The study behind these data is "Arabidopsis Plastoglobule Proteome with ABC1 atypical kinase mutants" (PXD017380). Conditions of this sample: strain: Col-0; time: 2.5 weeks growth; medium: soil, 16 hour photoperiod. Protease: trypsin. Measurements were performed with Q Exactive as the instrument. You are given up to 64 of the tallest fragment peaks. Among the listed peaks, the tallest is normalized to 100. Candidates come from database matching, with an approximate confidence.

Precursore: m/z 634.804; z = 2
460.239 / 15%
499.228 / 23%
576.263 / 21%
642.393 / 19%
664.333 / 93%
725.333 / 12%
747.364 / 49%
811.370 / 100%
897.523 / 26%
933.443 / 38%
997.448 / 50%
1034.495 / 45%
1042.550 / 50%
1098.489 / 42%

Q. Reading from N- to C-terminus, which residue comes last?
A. K, lysine.

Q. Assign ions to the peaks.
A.
460.239	y_4
664.333	y_6
811.370	y_7
997.448	y_8
499.228	y_8++
1098.489	y_9
1034.495	y_9-CH4SO
576.263	y_10-H2O++

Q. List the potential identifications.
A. VATWM[Oxidation]GFSEPK
How sure: very strong

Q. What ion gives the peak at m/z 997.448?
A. The peak at m/z 997.448 is y_8: the last 8 residues (WMGFSEPK), charge 1+.

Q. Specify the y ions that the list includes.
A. y4, y6, y7, y8 and y9.

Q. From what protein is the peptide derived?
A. CTF2A (Q9ZSN8), residues 212 to 222 (shared; other genes: 12).

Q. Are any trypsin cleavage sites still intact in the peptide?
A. No, none.